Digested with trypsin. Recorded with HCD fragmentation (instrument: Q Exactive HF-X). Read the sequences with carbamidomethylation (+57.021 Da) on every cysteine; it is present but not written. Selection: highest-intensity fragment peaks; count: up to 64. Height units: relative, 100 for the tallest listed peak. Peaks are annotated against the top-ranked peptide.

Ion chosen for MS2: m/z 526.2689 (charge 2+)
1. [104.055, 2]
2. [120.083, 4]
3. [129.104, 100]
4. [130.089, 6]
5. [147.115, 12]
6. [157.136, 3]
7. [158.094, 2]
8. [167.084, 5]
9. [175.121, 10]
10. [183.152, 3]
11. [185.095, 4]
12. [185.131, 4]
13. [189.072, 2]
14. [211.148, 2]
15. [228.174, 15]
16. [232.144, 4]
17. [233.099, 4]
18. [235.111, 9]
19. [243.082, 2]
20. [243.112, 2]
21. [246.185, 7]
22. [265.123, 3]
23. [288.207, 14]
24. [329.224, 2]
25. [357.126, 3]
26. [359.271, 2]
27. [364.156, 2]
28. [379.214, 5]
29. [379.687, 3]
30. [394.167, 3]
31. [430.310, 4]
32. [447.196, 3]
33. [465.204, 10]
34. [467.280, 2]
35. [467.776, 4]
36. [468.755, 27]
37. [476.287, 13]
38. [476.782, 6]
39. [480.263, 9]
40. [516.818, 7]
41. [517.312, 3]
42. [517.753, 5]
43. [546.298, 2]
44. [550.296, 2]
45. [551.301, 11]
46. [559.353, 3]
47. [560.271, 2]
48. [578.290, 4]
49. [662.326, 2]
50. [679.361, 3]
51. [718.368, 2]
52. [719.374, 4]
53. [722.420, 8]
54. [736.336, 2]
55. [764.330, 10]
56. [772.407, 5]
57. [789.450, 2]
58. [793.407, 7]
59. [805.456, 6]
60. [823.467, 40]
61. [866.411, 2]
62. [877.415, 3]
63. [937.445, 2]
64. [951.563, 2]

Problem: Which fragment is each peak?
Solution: 175.12 is y1 +R; 288.21 is y2 +L; 546.30 is y4 +EE; 468.76 is y7²⁺ +FSR; 764.33 is b6; 877.42 is b7 +L; 158.09 is y1-NH3; 772.41 is y6-NH3; 235.11 is a2; 736.34 is a6; 517.75 is parent-NH3²⁺; 120.08 is Imm-F

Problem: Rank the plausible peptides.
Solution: DFSREELR [0.95]
Probably mixed in: EMNQATFGR, charge 2, m/z 527.25; its peaks: 232.14 is y2; 379.21 is y3; 480.26 is y4; 551.30 is y5; 679.36 is y6; 793.41 is y7